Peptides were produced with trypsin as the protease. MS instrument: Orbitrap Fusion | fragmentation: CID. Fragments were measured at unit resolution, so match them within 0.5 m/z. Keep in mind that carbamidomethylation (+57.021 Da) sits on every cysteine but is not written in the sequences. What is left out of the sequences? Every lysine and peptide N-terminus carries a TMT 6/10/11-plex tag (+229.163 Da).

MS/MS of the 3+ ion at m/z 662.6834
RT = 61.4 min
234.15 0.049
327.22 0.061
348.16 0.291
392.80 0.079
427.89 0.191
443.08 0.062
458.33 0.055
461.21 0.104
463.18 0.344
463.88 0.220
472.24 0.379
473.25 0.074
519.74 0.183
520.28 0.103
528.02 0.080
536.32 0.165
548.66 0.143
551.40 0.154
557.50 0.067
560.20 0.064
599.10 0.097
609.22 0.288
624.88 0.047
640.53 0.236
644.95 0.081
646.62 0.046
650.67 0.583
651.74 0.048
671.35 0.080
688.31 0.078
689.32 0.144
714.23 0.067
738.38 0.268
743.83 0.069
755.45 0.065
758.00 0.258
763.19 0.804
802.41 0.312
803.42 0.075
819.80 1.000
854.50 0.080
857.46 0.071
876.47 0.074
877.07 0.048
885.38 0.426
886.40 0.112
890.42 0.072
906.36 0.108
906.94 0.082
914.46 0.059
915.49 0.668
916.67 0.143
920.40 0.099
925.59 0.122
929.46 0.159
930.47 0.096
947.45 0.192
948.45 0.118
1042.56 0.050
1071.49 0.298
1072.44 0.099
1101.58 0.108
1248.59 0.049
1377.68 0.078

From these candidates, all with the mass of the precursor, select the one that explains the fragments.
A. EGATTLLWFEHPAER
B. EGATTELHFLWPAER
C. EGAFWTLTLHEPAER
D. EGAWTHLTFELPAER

A fits best. Count the b and y ions that match: 15 for A, 5 for B, 5 for C and 4 for D.

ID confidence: 0.99
Explained peaks:
443.08	y(7)++
458.33	b(7)++
472.24	y(4)
473.25	y(4) M+1
536.32	y(8)++
551.40	b(8)++
609.22	y(5)
624.88	b(9)++
640.53	y(10)-H2O++
671.35	b(5)-H2O
689.32	b(5)
738.38	y(6)
758.00	b(11)++
802.41	b(6)
803.42	b(6) M+1
885.38	y(7)
886.40	y(7) M+1
906.36	b(14)++
915.49	b(7)
916.67	b(7) M+1
1071.49	y(8)
1072.44	y(8) M+1
1101.58	b(8)
1248.59	b(9)
1377.68	b(10)